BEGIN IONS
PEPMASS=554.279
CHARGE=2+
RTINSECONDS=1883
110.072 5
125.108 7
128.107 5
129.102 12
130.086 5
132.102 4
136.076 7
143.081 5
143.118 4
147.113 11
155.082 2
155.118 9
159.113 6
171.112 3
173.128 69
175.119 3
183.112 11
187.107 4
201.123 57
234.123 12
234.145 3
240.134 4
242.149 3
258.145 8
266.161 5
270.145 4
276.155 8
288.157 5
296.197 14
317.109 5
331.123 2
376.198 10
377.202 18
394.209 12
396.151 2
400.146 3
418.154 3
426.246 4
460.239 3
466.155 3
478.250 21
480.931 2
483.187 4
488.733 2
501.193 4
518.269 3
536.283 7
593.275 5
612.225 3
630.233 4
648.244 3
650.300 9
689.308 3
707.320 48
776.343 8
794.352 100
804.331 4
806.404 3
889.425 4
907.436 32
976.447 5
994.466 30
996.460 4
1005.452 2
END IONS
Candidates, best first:
  LSLSGGDTTEK | almost certain
PTMs: none
Formula: C45H78N12O20
Explained intensity: 74%
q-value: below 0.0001
Measured neutral mass: 1106.543 Da
Order taken from the database: none
Peak identities:
129.10 y1-H2O+
130.09 y1-NH3+
147.11 y1+
173.13 a2+
183.11 b2-H2O+
201.12 b2+
258.15 y2-H2O+
270.15 int. SLS-H2O
276.16 y2+
288.16 int. SLS
296.20 b3-H2O+
317.11 int. SGGD
331.12 int. GGDT
377.20 y3+
460.24 y4-H2O+
478.25 y4+
488.73 y10-H2O++
593.28 y5+
650.30 y6+
689.31 y7-H2O+
707.32 y7+
776.34 y8-H2O+
794.35 y8+
889.43 y9-H2O+
907.44 y9+
994.47 y10+

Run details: The sample was taken from Drosophila melanogaster. The enzyme used for digestion was trypsin. Peptides were fragmented with HCD and the spectra were recorded on Q Exactive.